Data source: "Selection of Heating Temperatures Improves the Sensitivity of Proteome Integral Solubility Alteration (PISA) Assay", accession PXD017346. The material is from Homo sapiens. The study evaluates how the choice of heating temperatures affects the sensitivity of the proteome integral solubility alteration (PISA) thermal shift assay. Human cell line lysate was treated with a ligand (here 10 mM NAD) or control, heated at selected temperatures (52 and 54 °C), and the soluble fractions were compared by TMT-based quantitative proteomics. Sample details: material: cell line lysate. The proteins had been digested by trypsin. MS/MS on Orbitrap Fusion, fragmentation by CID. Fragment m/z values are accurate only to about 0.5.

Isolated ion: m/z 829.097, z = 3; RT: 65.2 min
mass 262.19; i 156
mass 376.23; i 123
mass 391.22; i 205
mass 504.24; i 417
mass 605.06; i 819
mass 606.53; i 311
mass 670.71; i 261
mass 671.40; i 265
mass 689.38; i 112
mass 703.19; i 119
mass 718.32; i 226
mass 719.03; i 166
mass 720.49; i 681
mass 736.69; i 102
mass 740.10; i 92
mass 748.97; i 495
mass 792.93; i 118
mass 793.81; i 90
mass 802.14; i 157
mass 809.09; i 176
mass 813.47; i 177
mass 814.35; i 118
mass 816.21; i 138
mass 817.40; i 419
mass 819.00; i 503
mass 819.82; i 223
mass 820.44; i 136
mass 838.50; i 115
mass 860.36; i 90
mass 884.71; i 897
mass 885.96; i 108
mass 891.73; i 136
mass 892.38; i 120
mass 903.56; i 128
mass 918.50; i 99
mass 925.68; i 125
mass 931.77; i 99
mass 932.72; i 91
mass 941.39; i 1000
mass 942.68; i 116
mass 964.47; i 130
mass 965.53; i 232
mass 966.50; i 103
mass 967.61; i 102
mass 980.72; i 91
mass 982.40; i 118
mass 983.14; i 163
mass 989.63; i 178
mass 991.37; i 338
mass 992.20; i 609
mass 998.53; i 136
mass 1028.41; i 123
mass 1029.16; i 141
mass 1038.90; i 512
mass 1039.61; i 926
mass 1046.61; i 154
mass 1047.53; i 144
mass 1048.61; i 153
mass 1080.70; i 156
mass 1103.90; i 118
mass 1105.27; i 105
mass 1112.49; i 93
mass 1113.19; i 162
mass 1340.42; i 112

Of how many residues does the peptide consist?
Number of residues: 21.

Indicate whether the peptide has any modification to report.
Yes. Modification entry: a TMT 6/10/11-plex tag on the N-terminus.

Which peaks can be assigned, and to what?
262.19	y2 +SR
391.22	y3 +E
504.24	y4 +L
605.06	y5 +T
718.32	y6 +L
989.63	y9 +SAL
1046.61	y10 +G
689.38	b5
965.53	b7 +LY
1080.70	b8 +D
606.53	b9++ +M
1340.42	b10 +E
670.71	b10++
720.49	b11++ +V
748.97	b12++ +G
884.71	b15++ +SAL
941.39	b16++ +L
991.37	b17++ +T
1112.49	b19++ +LE
813.47	y7-H2O
819.00	b14-H2O++
1038.90	b18-H2O++
814.35	y7-H2O isotope
966.50	b7 isotope

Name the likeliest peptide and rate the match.
[+229.1629]-SGDTVLYDMEVGSALLTLESR (confidence 99%)

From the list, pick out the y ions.
y2, y3, y4, y5, y6, y9 and y10.

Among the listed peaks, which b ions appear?
b5, b7, b8, b9, b10, b11, b12, b15, b16, b17 and b19.

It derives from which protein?
Striatin-4 (STRN4, Q9NRL3), residues 612 to 632.

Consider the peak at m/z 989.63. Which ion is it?
The signal at m/z 989.63 corresponds to y9, namely the last 9 residues (SALLTLESR), charge 1+.